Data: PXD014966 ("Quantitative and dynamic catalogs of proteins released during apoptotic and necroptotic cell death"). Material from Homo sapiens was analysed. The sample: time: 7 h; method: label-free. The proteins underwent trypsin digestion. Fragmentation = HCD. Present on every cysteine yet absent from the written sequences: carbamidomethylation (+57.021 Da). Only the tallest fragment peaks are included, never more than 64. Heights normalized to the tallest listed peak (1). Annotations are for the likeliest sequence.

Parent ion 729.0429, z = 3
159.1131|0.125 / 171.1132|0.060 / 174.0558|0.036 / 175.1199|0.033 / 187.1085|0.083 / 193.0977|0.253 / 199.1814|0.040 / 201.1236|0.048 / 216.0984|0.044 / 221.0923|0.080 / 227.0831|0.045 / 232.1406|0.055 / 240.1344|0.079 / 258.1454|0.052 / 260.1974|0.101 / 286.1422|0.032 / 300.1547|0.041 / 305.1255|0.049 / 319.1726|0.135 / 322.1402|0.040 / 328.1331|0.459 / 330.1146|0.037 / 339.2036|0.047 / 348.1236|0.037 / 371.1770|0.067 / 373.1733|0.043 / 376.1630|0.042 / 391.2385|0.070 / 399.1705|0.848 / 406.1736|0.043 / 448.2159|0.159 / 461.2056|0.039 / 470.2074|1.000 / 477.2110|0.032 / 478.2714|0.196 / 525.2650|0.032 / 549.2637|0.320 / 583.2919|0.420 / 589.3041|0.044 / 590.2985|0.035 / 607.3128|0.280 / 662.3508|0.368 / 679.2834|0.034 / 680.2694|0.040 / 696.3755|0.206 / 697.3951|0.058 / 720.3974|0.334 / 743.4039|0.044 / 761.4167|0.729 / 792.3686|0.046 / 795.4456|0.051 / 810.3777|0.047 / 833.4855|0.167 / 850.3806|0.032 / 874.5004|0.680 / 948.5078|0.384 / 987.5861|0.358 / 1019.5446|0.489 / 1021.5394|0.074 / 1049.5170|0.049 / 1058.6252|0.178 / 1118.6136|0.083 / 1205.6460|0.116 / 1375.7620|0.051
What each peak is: 1019.5446 y9, 948.5078 y8, 720.3974 y6, 607.3128 y5, 193.0977 a2, 478.2714 y4, 833.4855 y7, 1205.6460 y11, 260.1974 y2, 1118.6136 y10, 221.0923 b2, 240.1344 internal GLS-H2O, 391.2385 y3, 258.1454 internal GLS, 1375.7620 y13, 810.3777 b7, 792.3686 b7-H2O, 589.3041 y5-H2O, 406.1736 internal TNW[Trp->Kynurenin], 373.1733 internal SVAD, 376.1630 internal NW[Trp->Kynurenin]A, 300.1547 internal ADL, 680.2694 b6-NH3, 322.1402 b3, 461.2056 internal IESM, 348.1236 internal ESM, 330.1146 internal ESM-H2O, 679.2834 b6-H2O, 477.2110 internal TNW[Trp->Kynurenin]A, 286.1422 internal VAD, 850.3806 b8-NH3
Leading candidate: GYTNW[Trp->Kynurenin]AIGLSVADLIESMLK (probable, 85%)
Modifications: oxidation to kynurenine on W5 | Formula: C98H157N23O31S | Bonds covered: 13 of 19 | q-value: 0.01 | Species: Homo sapiens